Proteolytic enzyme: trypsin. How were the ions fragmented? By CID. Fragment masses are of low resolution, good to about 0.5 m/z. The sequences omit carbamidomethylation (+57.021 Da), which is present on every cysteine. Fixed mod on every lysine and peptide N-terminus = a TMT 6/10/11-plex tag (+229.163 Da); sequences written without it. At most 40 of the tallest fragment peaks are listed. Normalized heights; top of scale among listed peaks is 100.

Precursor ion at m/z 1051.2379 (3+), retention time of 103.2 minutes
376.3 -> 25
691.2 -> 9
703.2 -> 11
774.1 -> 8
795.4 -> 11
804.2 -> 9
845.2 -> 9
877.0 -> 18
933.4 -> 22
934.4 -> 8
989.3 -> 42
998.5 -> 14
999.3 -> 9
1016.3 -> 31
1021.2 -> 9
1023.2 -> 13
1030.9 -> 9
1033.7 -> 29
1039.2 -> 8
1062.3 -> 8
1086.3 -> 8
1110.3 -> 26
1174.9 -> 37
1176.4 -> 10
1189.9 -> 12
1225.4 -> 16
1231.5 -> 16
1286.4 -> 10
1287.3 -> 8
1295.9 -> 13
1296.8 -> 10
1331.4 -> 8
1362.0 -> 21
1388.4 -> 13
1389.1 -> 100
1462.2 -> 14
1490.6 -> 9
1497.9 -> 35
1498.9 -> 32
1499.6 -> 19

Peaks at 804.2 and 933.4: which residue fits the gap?
The gap comes to 129.2. The residue that fits is glutamate (E), residue mass 129.0.

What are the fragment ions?
y1 = 376.3 | y4 = 691.2 | y5 = 804.2 | y6 = 933.4 | y7 = 1062.3 | y10 2+ = 795.4 | y11 2+ = 877.0 | y13 2+ = 998.5 | y14 2+ = 1033.7 | y17 2+ = 1189.9 | y18 2+ = 1225.4 | y21 2+ = 1362.0 | b5 = 703.2 | b6 = 774.1 | b7 = 845.2 | b9 = 1086.3 | b15 2+ = 989.3 | b17 2+ = 1110.3 | b18 2+ = 1174.9 | b19 2+ = 1231.5 | b20 2+ = 1295.9 | b21 2+ = 1331.4 | b22 2+ = 1389.1 | y6 isotope = 934.4

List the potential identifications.
AEGSEAAQLAEIYGKLEEIEADK (99%)

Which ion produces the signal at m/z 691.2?
The ion y4 accounts for m/z 691.2: the last 4 residues (EADK), charge 1+.

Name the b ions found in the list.
b5, b6, b7, b9, b15, b17, b18, b19, b20, b21 and b22.

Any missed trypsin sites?
Missed after K15; count 1.

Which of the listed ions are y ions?
y1, y4, y5, y6, y7, y10, y11, y13, y14, y17, y18 and y21.